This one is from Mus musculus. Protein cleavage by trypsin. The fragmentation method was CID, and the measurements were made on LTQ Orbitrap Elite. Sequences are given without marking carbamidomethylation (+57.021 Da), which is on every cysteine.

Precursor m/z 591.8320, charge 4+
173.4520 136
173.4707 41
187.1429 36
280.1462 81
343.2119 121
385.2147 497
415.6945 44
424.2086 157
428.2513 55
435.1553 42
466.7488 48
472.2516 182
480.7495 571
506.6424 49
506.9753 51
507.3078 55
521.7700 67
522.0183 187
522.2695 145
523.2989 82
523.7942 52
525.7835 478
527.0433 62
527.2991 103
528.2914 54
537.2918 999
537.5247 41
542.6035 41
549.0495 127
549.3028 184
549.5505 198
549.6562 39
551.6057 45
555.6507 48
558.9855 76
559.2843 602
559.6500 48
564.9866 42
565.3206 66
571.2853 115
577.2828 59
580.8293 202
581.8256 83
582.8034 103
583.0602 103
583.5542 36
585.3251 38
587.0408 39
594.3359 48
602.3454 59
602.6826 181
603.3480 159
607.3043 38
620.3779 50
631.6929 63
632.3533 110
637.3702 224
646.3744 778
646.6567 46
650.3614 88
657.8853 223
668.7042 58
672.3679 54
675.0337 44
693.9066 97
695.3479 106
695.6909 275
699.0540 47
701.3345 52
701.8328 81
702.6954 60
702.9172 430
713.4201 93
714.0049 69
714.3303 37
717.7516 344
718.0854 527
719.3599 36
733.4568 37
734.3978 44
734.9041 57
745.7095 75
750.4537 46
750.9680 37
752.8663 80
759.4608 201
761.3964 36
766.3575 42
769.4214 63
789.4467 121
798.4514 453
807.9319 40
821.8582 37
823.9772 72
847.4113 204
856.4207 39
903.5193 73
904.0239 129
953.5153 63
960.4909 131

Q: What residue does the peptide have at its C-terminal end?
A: R, arginine.

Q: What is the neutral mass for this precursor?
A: Taking the proton mass 1.00728 off the m/z and then multiplying by 4 gives 2363.299 Da.

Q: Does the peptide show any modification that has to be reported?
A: None to report.

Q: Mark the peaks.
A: 343.21 y3, 472.25 y4, 559.28 y5, 280.15 y5(2+), 672.37 y6, 769.42 y7, 385.21 y7(2+), 953.52 y9, 525.78 y10(2+), 646.37 y12(2+), 702.92 y13(2+), 759.46 y14(2+), 506.64 y14(3+), 823.98 y15(2+), 549.66 y15(3+), 847.41 b8, 424.21 b8(2+), 960.49 b9, 480.75 b9(2+), 537.29 b10(2+), 657.89 b12(2+), 798.45 b15(2+), 564.99 b16(3+), 903.52 b17(2+), 602.68 b17(3+), 631.69 b18(3+), 580.83 y11-H2O(2+), 637.37 y12-H2O(2+), 693.91 y13-H2O(2+), 750.45 y14-H2O(2+), 701.33 b7-NH3, 415.69 b8-NH3(2+), 528.29 b10-H2O(2+), 585.33 b11-NH3(2+), 789.45 b15-H2O(2+), 506.98 y14(3+)+i, 507.31 y14(3+)+2i, 565.32 b16(3+)+i, 904.02 b17(2+)+i

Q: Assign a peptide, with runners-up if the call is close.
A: RASGQAFELILKPPSPISEAPR
Probability correct: 0.98
Alternatives: n/a

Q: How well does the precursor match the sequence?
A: Calculated m/z: 591.8313; error: +1.2 ppm.

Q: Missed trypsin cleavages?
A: Number missed: 1, directly after R1.